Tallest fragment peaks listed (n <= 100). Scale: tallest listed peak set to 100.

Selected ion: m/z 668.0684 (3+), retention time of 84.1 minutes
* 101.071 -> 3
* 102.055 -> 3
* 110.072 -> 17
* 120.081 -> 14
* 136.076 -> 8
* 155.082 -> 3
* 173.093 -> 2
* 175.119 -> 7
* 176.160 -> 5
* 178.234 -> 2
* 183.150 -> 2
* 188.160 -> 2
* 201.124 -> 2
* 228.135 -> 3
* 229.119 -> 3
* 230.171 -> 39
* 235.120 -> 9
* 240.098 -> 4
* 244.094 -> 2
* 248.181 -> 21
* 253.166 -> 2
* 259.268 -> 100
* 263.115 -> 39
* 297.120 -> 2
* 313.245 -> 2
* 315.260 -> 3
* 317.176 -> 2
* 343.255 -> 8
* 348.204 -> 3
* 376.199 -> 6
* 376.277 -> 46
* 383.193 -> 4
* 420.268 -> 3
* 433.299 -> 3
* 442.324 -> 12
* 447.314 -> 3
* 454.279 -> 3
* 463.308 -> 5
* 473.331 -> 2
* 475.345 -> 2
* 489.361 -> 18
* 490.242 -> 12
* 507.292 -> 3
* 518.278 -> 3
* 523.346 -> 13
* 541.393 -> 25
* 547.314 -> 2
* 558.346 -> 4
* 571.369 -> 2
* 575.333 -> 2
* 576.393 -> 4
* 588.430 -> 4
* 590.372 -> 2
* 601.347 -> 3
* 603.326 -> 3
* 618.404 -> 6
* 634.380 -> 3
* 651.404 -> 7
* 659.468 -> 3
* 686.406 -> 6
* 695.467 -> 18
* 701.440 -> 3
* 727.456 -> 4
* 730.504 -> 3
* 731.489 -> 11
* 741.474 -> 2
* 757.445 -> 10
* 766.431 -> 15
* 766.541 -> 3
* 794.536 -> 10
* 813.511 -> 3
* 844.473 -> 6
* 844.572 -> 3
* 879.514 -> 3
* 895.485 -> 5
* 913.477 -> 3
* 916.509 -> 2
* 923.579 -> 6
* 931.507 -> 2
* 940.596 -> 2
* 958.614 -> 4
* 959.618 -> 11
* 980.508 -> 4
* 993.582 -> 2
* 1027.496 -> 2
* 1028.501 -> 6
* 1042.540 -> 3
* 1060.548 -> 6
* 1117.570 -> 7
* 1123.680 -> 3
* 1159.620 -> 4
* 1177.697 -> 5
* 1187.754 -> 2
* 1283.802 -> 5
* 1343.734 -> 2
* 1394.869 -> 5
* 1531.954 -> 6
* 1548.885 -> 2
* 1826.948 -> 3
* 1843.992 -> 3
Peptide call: (tmt)-AVGTQASSEVIAAVLK(tmt)
Estimated probability: 0.99
Could also be: none found
Precursor mass error: -2.1 ppm; Backbone bonds with an ion: 12 of 15; Source protein: Methyl-accepting chemotaxis protein TlpC (tlpC, P39209); Protein positions: 120-135; Observed mass: 2001.183 Da
Matched peaks: 376.277: y1, 230.171: whole tag, 489.361: y2, 757.445: b6, 1060.548: b9, 686.406: b5, 844.473: b7, 588.430: y3, 1159.620: b10, 558.346: b4, 1042.540: b9-H2O, 102.055: immonium E, 730.504: y5, 101.071: immonium Q, 659.468: y4, 1343.734: b12, 931.507: b8
Probable second peptide in the scan: (tmt)-LVVPGVEQALDQFK(tmt) [z=3] - 442.324: b2, 523.346: y2, 541.393: b3, 651.404: y3, 695.467: b5, 766.431: y4, 794.536: b6, 879.514: y5, 923.579: b7

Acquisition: Sample origin: Bacillus subtilis PY79. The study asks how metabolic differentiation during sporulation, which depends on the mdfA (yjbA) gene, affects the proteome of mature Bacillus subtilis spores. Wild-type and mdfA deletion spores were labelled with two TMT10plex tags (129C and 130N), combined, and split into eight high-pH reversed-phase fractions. The sample: strain: PY79; material: mature spores; extract: high pH reversed-phase peptide fraction; fraction: 5. For digestion, trypsin was used. Data acquired on Orbitrap Fusion.